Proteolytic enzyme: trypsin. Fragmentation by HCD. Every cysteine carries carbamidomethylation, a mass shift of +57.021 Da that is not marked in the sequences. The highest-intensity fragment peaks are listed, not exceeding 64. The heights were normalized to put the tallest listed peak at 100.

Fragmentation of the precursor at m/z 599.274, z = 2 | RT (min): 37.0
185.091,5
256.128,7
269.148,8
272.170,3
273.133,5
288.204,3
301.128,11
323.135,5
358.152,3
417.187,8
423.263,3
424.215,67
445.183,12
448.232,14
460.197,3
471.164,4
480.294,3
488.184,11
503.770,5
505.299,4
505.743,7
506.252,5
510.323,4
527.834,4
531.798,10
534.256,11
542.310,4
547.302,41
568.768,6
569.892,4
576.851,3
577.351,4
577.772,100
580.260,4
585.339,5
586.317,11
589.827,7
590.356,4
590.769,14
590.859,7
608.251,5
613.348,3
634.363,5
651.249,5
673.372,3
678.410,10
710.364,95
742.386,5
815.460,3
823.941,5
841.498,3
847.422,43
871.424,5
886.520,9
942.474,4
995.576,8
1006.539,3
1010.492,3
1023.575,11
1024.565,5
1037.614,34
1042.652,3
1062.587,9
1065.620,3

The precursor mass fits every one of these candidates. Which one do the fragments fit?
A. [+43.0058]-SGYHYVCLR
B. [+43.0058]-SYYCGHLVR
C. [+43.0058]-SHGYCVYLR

Choose A, [+43.0058]-SGYHYVCLR.

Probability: 99%
Matched peaks: 288.204 [y2], 448.232 [y3], 547.302 [y4], 710.364 [y5], 847.422 [y6], 424.215 [y6^2], 1010.492 [y7], 505.743 [y7^2], 534.256 [y8^2], 488.184 [b4], 651.249 [b5], 323.135 [a3], 590.769 [precursor-NH3^2], 273.133 [int YH-CO], 301.128 [int YH], 358.152 [int GYH]